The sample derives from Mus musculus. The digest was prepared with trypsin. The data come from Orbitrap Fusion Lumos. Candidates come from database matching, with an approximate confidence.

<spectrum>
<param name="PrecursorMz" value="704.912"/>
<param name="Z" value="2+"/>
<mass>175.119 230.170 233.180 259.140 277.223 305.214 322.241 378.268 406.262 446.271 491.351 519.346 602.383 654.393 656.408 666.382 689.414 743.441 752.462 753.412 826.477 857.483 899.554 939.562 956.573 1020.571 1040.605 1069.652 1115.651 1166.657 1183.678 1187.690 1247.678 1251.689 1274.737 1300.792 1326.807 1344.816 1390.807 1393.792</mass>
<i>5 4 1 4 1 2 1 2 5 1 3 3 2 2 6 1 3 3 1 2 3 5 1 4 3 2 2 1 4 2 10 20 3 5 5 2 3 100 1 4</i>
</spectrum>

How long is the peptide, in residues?
10 amino acid residues.

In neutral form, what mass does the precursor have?
Subtract 1.00728 from the m/z and multiply the result by 2: 1407.809 Da.

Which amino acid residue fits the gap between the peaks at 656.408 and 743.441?
Taking the difference yields 87.033, in agreement with serine (S), residue mass 87.032.

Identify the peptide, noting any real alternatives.
(tmtpro)-TLM(ox)SPLGITR (firm)

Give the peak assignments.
{"175.12": "y1", "446.27": "y4", "656.41": "y6", "743.44": "y7", "406.26": "b1", "519.35": "b2", "666.38": "b3", "753.41": "b4", "1020.57": "b7", "259.14": "y2-NH3", "826.48": "y8-CH4SO", "939.56": "y9-CH4SO", "602.38": "b3-CH4SO", "689.41": "b4-CH4SO", "899.55": "b6-CH4SO", "956.57": "b7-CH4SO", "1069.65": "b8-CH4SO", "1115.65": "b8-H2O", "378.27": "a1", "491.35": "a2", "305.21": "tag ion"}

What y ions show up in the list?
y1, y4, y6 and y7.

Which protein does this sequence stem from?
Alpha-1-antitrypsin 1-1 (Serpina1a, P07758), residues 319 to 328 (shared; other genes: 4).